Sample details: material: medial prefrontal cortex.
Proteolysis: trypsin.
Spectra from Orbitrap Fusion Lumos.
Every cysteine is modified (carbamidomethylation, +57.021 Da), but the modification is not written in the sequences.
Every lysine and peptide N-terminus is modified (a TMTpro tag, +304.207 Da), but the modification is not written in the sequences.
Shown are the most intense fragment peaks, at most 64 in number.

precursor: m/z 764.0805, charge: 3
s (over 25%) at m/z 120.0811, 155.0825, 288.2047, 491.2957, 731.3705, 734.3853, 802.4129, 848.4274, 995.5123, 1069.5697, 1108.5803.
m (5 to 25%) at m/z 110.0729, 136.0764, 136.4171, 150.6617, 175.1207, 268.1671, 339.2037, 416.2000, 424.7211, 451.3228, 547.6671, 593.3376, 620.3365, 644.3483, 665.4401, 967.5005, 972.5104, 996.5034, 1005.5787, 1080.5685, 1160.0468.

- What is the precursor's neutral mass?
  Multiplying (m/z − 1.00728) by 3 gives a neutral mass of 2289.220 Da.

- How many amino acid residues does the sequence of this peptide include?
  18 amino acid residues.

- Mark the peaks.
  175.12: y1+ +R | 288.20: y2+ +L | 644.35: y6+ | 731.37: y7+ +S | 802.41: y8+ +A | 972.51: y10+ +GL | 1069.57: y11+ +P | 491.30: b1+ +W | 620.34: b2+ +E | 734.39: b3+ +N | 848.43: b4+ +N | 995.51: b5+ +F | 1108.58: b6+ +L | 967.50: a5+ | 155.08: internal PG | 268.17: internal IPG | 339.20: internal PGLA | 120.08: immonium F

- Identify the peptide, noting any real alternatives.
  WENNFLIPGLASGSPDLR
How sure: secure

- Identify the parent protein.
  Rab3 GTPase-activating protein catalytic subunit (Rab3gap1, Q80UJ7), residues 491 to 508.

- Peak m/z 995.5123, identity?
  What appears at m/z 995.5123 is b5+, namely the first 5 residues (WENNF), charge 1+.

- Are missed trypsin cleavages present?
  Zero.

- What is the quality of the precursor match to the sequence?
  Theoretical m/z 764.0766; mass error +5.2 ppm.